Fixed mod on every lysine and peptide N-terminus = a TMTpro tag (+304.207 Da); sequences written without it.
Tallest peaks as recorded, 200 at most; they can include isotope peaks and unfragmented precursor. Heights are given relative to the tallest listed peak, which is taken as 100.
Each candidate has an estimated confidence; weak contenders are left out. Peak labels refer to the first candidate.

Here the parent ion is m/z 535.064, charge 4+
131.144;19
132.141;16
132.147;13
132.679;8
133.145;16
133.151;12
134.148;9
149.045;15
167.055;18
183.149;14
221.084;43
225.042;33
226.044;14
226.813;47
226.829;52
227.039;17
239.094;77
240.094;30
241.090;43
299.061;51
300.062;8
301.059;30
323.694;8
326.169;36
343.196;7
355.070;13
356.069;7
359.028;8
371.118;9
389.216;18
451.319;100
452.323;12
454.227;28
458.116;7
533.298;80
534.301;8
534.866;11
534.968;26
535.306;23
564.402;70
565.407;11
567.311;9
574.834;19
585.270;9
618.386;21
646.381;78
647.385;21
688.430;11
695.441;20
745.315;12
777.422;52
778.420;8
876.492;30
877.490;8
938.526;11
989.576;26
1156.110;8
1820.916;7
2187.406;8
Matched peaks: 131.144 (reporter ion); 132.141 (reporter ion); 132.147 (reporter ion); 133.145 (reporter ion); 133.151 (reporter ion); 134.148 (reporter ion); 326.169 (int. PLD); 451.319 (y1); 452.323 (y1 iso1); 454.227 (int. PLDQ); 533.298 (b3); 534.301 (b3 iso1); 564.402 (y2); 565.407 (y2 iso1); 574.834 (y7++); 585.270 (int. PLDQM); 618.386 (a4); 646.381 (b4); 647.385 (b4 iso1); 695.441 (y3); 777.422 (b5); 778.420 (b5 iso1); 876.492 (b6); 877.490 (b6 iso1); 938.526 (y5); 989.576 (b7)
Candidate: GGNLMVLPLDQMLK (prob. 99%)
Modified residues: only the fixed ones | Explained intensity: 51% | Bond coverage: 9 of 13 | Order not shown by the fragments: G1-N3, P8-L9, D10-Q11

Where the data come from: The enzyme used for digestion was trypsin. Source instrument: Orbitrap Fusion Lumos.